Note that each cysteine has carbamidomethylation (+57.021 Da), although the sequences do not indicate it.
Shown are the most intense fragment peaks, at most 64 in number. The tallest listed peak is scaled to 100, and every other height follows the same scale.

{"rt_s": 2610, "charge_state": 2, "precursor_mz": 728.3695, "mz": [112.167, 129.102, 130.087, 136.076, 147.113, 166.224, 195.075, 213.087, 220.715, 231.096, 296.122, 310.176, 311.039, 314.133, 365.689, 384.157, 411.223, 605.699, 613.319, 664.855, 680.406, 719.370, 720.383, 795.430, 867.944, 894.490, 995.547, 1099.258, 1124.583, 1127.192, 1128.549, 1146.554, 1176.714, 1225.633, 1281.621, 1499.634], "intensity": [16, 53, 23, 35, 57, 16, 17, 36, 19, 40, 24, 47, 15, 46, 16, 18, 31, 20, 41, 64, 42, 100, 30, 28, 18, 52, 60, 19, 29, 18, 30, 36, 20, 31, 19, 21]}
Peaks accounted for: 129.10 -> y1-H2O; 130.09 -> y1-NH3; 136.08 -> immonium Y; 147.11 -> y1; 213.09 -> b2-H2O; 231.10 -> b2; 310.18 -> y2; 314.13 -> b3-H2O; 411.22 -> y3; 613.32 -> y10(2+); 680.41 -> y5; 719.37 -> precursor-H2O(2+); 795.43 -> y6; 894.49 -> y7; 995.55 -> y8; 1124.58 -> y9; 1128.55 -> b10-H2O; 1146.55 -> b10; 1225.63 -> y10
Top hit: ETTETVDRITYK
Confidence in the match: near certain
Calculated monoisotopic mass: 1454.7253 Da
Mass error: -0.6 ppm
Matched intensity: 69%
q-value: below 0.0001
Protein match: Undecaprenyl-diphosphatase (uppP, A0ABM5M0N4)
Protein positions: 147-158
Species: Bacillus atrophaeus
Observed mass: 1454.724 Da

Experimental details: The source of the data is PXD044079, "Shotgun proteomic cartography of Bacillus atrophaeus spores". Species sampled: Bacillus atrophaeus ATCC 9372. Protease: trypsin. Data were collected on Q Exactive HF.